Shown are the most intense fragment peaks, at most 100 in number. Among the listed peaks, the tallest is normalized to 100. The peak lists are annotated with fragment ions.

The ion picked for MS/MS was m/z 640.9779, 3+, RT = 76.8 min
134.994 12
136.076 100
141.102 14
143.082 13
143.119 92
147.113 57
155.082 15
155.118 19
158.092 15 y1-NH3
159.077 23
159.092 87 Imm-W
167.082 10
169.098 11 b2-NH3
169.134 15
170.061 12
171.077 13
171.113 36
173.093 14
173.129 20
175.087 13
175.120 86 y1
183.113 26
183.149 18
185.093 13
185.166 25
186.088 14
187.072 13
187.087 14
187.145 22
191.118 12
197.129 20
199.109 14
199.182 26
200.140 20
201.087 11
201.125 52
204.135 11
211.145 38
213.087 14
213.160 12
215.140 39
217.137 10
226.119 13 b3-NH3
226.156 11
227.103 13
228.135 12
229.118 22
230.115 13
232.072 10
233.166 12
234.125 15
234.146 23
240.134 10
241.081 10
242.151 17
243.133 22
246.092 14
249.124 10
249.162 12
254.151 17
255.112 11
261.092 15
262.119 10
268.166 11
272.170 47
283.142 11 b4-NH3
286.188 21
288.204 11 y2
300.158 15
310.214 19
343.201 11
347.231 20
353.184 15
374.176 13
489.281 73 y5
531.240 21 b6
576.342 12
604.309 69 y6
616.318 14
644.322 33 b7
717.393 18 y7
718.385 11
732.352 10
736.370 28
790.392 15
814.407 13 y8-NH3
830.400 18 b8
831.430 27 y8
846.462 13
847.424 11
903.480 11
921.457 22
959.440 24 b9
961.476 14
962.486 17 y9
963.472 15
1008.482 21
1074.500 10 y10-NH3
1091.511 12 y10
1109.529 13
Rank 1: KGGGCQIWEMNIDGSGLR
Confidence in the match: 0.99
PTMs: none
Elemental formula: C80H129N25O26S2
Calculated mass: 1919.8982 Da
Precursor error: +7.1 ppm
Bond coverage: 10 of 17
Protein: Hydrazine synthase subunit alpha (kuste2861, Q1Q0T2)

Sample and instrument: Organisms in this study: Candidatus Kuenenia stuttgartensis and Candidatus Brocadia sapporoensis. Sample conditions: material: enrichment culture biomass. The enzyme used for digestion was trypsin. Fragmentation was carried out by HCD, with Q Exactive as the instrument.